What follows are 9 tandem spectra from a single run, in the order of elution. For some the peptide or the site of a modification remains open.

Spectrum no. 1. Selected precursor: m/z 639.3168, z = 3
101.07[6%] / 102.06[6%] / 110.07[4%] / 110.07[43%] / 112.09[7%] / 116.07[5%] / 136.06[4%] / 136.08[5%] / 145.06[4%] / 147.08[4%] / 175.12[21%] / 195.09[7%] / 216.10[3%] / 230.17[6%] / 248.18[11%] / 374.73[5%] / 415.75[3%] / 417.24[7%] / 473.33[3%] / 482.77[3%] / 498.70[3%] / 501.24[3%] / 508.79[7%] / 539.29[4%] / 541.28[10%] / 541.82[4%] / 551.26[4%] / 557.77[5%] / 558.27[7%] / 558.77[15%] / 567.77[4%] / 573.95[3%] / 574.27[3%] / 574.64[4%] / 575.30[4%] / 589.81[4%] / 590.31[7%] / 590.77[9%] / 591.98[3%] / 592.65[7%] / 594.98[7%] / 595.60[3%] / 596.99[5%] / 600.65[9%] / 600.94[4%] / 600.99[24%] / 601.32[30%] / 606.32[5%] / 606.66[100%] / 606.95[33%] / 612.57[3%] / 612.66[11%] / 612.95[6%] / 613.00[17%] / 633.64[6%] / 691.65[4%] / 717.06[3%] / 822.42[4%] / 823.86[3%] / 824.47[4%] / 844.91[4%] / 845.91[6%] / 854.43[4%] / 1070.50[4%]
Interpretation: [+229.1629]-RRHS[+79.9663]SETFASTATR
Probability: 55%
Also possible: another sequence or form [45%]
Peaks accounted for:
606.66: parent-H3PO4+++
110.07: Imm-H
175.12: y1
112.09: Imm-R-NH3
102.06: Imm-E
230.17: intact tag
633.64: parent-NH3+++
374.73: b4-H3PO4++
606.32: y6
854.43: y8
822.42: b13-H3PO4++
1070.50: y10
482.77: b6-H3PO4++

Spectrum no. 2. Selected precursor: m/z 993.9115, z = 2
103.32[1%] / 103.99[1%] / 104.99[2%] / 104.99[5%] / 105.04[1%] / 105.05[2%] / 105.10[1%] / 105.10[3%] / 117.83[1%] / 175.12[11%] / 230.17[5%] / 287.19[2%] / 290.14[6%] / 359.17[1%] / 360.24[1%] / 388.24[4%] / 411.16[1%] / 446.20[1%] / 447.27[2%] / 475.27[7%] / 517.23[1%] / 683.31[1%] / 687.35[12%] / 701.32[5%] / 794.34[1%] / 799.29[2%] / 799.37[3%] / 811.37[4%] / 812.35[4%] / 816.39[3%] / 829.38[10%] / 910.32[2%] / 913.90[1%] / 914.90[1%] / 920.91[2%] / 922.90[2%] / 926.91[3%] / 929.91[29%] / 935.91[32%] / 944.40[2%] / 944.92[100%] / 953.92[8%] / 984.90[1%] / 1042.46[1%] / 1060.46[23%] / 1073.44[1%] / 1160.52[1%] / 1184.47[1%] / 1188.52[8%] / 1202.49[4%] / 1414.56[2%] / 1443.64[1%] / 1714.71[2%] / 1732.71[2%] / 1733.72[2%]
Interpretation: [+229.1629]-GTSPDEEDQPSASS[+79.9663]DR
Probability: 90%
Also possible: [+229.1629]-GTSPDEEDQPSAS[+79.9663]SDR [10%]
Positional isomers that this scan does not fully resolve.
Source protein: Chloride intracellular channel protein (clic5b, Q6NXB5)
Residues whose order the peaks leave open: P4-D5, E7-D8, P10-A12, S13-S14
Peaks accounted for for the first candidate:
944.92: parent-H3PO4++
1060.46: b8
687.35: b5
175.12: y1
829.38: y8-H3PO4
1188.52: b9
475.27: b3
290.14: y2
230.17: intact tag
701.32: y7-H3PO4
388.24: b2
1202.49: y11-H3PO4
816.39: b6
1414.56: y13-H3PO4
1714.71: b15-H3PO4
287.19: b1
447.27: a3
944.40: y9-H3PO4
910.32: y8-NH3
799.29: y7
359.17: y3-H3PO4
984.90: parent-H2O++
1160.52: a9
1443.64: b12
446.20: y4-H3PO4
360.24: a2
1042.46: b8-H2O
1073.44: y10-H3PO4
517.23: y5-H3PO4

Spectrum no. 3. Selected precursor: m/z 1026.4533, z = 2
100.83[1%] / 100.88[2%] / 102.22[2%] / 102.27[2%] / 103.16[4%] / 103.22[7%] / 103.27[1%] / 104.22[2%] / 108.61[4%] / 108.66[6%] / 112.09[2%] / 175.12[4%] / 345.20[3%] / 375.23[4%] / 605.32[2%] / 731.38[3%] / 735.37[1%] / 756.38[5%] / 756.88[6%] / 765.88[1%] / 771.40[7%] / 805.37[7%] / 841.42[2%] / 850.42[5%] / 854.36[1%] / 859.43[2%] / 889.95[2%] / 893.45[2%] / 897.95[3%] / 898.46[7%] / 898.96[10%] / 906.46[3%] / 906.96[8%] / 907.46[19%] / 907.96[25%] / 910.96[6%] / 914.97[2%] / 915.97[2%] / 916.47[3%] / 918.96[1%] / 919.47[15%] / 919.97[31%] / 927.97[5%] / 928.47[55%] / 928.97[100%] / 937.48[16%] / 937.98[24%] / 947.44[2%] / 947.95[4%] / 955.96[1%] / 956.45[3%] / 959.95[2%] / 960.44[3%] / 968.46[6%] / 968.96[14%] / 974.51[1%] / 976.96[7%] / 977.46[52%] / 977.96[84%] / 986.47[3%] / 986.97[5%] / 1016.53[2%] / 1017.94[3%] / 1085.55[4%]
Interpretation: [+229.1629]-DTERERS[+79.9663]PS[+79.9663]TELSR
Probability: 85%
Also possible: another sequence or form [15%]
Source protein: LUC7 domain-containing protein (CH73-131E21.2, A3KMT0)
Residues whose order the peaks leave open: T2-R4, E5-R6, S7-S9, T10-E11, L12-S13
Peaks accounted for:
977.96: parent-H3PO4++ 13C
977.46: parent-H3PO4++
771.40: y7-H3PO4
805.37: y13-H3PO4++
175.12: y1
1085.55: b7-H3PO4
375.23: y3
345.20: b1
1017.94: parent-NH3++
731.38: b4
1016.53: b6
605.32: y5
112.09: Imm-R-NH3
854.36: y13++

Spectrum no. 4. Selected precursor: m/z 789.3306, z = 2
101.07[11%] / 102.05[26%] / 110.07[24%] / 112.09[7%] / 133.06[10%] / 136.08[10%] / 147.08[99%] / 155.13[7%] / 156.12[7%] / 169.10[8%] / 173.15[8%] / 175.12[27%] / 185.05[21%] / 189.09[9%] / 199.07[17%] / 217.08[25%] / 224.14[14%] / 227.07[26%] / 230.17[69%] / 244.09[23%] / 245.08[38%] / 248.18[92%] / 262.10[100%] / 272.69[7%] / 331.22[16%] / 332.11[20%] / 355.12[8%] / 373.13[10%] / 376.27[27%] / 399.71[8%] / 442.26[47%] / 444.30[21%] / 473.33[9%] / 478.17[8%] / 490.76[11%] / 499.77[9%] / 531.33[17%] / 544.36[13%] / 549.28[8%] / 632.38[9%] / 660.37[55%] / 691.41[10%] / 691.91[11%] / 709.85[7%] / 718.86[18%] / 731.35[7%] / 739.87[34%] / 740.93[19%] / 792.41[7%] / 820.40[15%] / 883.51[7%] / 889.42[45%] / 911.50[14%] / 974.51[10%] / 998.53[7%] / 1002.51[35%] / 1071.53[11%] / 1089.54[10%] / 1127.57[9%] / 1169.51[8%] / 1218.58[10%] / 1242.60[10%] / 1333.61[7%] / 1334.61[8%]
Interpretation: [+229.1629]-TLSEC[+57.0215]S[+79.9663]LSEDQ
Probability: 99%
Source protein: Cystathionine beta-synthase (cbsb, A0A8M1N4Z7)
Residues whose order the peaks leave open: S6-L7, S8-E9
Peaks accounted for:
262.10: y2
147.08: y1
230.17: intact tag
660.37: b4
889.42: b6-H3PO4
245.08: y2-NH3
1002.51: b7-H3PO4
102.05: Imm-E
244.09: y2-H2O
444.30: b2
332.11: int SED
531.33: b3
331.22: b1
820.40: b5
101.07: Imm-Q
373.13: y3-H2O
1218.58: b9-H3PO4
1089.54: b8-H3PO4
632.38: a4
1334.61: b10-H3PO4 13C
478.17: y4
1169.51: b8-H2O
1333.61: b10-H3PO4
792.41: a5

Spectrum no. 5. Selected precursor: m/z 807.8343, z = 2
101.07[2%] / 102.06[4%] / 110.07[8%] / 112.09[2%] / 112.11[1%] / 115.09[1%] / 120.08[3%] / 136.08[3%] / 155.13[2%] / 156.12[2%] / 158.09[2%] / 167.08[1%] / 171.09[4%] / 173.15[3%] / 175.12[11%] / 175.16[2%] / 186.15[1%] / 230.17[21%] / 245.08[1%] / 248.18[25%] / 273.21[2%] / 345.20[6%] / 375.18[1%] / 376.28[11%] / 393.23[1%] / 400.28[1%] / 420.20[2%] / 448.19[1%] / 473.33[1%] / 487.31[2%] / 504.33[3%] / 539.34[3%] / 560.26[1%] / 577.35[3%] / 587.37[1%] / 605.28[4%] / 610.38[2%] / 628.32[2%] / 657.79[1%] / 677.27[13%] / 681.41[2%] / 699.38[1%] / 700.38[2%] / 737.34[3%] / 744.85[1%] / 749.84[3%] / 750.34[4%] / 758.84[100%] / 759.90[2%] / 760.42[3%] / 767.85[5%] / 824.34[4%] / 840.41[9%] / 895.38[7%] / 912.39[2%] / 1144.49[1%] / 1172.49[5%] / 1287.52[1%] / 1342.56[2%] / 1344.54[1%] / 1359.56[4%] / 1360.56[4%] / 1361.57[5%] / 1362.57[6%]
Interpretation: no reliable match

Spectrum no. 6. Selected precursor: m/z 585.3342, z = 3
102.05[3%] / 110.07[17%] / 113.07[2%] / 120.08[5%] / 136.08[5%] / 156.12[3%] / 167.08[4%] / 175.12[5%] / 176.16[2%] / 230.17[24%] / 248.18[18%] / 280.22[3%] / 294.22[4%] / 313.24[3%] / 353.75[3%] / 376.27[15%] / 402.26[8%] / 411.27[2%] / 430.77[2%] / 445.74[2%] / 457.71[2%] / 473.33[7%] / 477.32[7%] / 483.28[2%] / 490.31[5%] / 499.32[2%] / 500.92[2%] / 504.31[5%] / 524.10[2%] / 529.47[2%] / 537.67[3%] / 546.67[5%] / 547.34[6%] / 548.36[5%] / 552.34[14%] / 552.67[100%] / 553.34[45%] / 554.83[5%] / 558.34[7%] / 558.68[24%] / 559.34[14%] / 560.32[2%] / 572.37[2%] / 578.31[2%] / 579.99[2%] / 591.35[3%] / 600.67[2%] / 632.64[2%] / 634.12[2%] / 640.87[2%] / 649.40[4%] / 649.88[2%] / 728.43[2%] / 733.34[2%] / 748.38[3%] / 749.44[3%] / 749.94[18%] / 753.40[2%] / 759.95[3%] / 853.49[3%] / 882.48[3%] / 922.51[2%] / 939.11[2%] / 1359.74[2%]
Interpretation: [+229.1629]-K[+229.1629]FS[+79.9663]GFTATK[+229.1629]
Probability: 99%
Source protein: DNA ligase 3 isoform X1 (lig3, A0AC58JJX5)
Residues whose order the peaks leave open: F2-S3, G4-F5
Peaks accounted for:
552.67: parent-H3PO4+++
230.17: intact tag
376.27: y1
402.26: b3-H3PO4++
477.32: y2
504.31: b5-H3PO4++
548.36: y3
120.08: Imm-F
554.83: b6-H3PO4++
649.40: y4
294.22: b1++
853.49: y6
430.77: b4-H3PO4++
922.51: y7-H3PO4
640.87: b8-H3PO4++

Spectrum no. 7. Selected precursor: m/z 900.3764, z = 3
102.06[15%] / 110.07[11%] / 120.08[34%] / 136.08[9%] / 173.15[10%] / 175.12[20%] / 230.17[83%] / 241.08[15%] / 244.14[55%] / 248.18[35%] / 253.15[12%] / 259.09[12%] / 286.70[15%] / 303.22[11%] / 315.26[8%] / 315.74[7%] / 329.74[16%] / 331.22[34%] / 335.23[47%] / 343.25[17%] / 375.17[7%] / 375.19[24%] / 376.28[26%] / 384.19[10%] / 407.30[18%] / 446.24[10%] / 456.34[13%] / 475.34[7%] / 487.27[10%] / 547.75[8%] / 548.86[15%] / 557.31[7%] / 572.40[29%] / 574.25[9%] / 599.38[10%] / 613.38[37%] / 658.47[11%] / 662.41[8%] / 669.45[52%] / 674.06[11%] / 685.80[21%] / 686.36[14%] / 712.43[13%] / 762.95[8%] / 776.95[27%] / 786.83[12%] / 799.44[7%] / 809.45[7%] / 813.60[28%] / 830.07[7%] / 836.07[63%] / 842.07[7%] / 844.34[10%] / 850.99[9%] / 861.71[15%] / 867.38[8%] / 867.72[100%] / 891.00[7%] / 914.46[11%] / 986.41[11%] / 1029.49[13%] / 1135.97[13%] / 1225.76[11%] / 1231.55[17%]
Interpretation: [+229.1629]-TPEELDDSDFETEDFDS[+79.9663]RSR
Probability: 80%
Also possible: [+229.1629]-TPEELDDSDFETEDFDSRS[+79.9663]R [15%]
Positional isomers that this scan does not fully resolve.
Source protein: Catenin alpha-1 (ctnna1, Q9PVF8)
Peaks accounted for for the first candidate:
867.72: parent-H3PO4+++
230.17: intact tag
244.14: y2-H2O
331.22: b1
120.08: Imm-F
375.19: y6-H3PO4++
685.80: y11-H3PO4++
175.12: y1
1231.55: b9
102.06: Imm-E
686.36: b4
1135.97: y19-H3PO4++
1029.49: b7
786.83: y13-H3PO4++
914.46: b6
303.22: a1
844.34: y14-H3PO4++
487.27: y4-H3PO4
547.75: y9-H3PO4++
799.44: b5
557.31: b3

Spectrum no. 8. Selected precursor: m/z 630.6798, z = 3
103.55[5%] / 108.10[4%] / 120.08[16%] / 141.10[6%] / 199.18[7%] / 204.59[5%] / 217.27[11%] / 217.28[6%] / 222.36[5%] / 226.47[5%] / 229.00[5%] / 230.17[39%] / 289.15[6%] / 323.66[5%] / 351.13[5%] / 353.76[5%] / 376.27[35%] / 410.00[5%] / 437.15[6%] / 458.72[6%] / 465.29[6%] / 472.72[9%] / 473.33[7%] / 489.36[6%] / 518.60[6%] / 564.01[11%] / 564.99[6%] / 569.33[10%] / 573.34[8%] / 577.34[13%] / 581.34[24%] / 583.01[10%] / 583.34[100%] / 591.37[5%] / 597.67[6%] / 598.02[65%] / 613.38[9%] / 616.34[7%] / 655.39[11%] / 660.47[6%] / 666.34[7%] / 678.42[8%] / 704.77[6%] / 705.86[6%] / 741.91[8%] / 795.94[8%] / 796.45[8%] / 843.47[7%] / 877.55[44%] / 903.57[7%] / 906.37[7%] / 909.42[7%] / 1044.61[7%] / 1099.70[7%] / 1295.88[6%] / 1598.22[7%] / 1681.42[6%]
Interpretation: unassigned

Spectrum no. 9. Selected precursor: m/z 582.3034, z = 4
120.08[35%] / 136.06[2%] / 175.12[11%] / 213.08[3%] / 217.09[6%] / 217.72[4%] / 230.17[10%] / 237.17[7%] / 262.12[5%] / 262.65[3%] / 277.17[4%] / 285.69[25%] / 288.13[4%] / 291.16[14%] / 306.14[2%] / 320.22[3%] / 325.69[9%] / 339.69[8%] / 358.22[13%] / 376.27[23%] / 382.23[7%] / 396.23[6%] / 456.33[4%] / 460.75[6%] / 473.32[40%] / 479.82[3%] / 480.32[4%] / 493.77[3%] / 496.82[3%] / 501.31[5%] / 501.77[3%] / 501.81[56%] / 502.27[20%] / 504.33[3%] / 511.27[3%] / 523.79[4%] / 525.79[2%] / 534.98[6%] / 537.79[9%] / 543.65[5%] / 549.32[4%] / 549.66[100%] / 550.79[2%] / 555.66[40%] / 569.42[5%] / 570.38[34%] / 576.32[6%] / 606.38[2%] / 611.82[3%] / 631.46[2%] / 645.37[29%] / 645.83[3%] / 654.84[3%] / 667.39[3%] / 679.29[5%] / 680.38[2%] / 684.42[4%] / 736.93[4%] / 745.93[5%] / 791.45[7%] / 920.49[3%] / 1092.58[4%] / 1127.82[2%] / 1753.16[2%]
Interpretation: [+229.1629]-QPS[+79.9663]GPLETAFSAFNPPK[+229.1629]
Probability: 99%
Source protein: Si:ch73-173p19.1 (si:ch73-173p19.1, E7FGB9)
Residues whose order the peaks leave open: P2-G4, P5-F13
Peaks accounted for:
473.32: y2
120.08: Imm-F
570.38: y3
285.69: y3++
376.27: y1
358.22: b1
230.17: intact tag
791.45: b6-H3PO4
237.17: y2++
679.29: b4
684.42: y4
1092.58: b9-H3PO4
288.13: int AFS-H2O
667.39: y4-NH3
920.49: b7-H3PO4
306.14: int AFS

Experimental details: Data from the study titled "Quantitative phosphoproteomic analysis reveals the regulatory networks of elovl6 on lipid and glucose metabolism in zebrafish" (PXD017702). organism=Danio rerio. Liver lysis in 8 M urea, trypsin digestion, TMT labelling and pooling, high-pH reverse-phase fractionation into 6 fractions, IMAC phosphopeptide enrichment; nanoLC (EASY-nLC 1000) Q Exactive Plus DDA, HCD. Experimental condition: material: liver; extract: IMAC phosphopeptide enrichment; tmt mix: wild type and elovl6 knockout livers. The enzyme used for digestion was trypsin. Recorded with HCD fragmentation (instrument: Q Exactive Plus).